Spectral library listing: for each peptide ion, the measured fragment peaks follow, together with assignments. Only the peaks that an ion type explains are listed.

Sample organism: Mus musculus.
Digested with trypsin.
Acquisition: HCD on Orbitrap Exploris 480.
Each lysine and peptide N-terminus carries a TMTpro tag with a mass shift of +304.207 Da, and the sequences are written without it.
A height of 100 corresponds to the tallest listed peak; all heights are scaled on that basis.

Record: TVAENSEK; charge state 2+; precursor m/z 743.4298
305.216 63 whole tag
378.270 17 a1+
406.265 100 b1+
451.323 88 y1+
477.338 19 a2+
505.334 63 b2+
576.371 67 b3+
580.367 41 y2+
667.399 61 y3+
677.420 20 a4+
705.415 77 b4+
734.920 17 prec-NH3++
781.443 60 y4+
791.464 15 a5+
819.459 68 b5+
906.492 31 b6+
910.486 41 y5+
981.524 62 y6+
1017.525 12 b7-H2O+
1035.535 47 b7+
1080.594 34 y7+
Probability correct: 0.99

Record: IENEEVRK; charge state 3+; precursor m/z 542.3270
305.216 88 whole tag
353.751 100 y3++
418.273 42 y4++
418.301 63 b1+
451.323 89 y1+
547.343 63 b2+
590.398 82 y2-NH3+
661.388 60 b3+
689.467 35 y3-NH3+
790.432 90 b4+
919.476 82 b5+
1207.669 42 y7+
Probability correct: 0.99

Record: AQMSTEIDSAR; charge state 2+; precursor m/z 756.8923
158.094 10 y1-NH3+
175.120 34 y1+
305.217 7 whole tag
316.164 6 y3-NH3+
333.191 100 y3+
348.259 11 a1+
376.255 21 b1+
504.314 21 b2+
561.303 22 y5+
635.356 11 b3+
722.389 10 b4+
748.384 7 prec-NH3++
823.436 6 b5+
878.429 10 y8+
952.482 20 b6+
1009.470 9 y9+
1120.505 6 y10-NH3+
1137.532 14 y10+
1180.595 13 b8+
Probability correct: 0.99

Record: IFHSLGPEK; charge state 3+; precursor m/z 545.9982
120.081 11 Imm-F
155.082 5 int. GP
225.099 5 int. HS
285.136 3 int. FH
305.215 14 whole tag
339.213 11 y3++
351.718 35 b3++
386.229 34 b4-H2O++
390.305 9 a1+
395.234 31 b4++
418.300 44 b1+
442.772 4 b5-H2O++
451.322 31 y1+
480.287 3 b6++
537.374 9 a2+
562.354 5 y2-H2O+
565.369 100 b2+
580.365 20 y2+
674.434 5 a3+
677.419 22 y3+
702.431 6 b3+
734.440 37 y4+
789.462 6 b4+
847.525 9 y5+
934.559 7 y6+
959.566 3 b6+
Probability correct: 0.99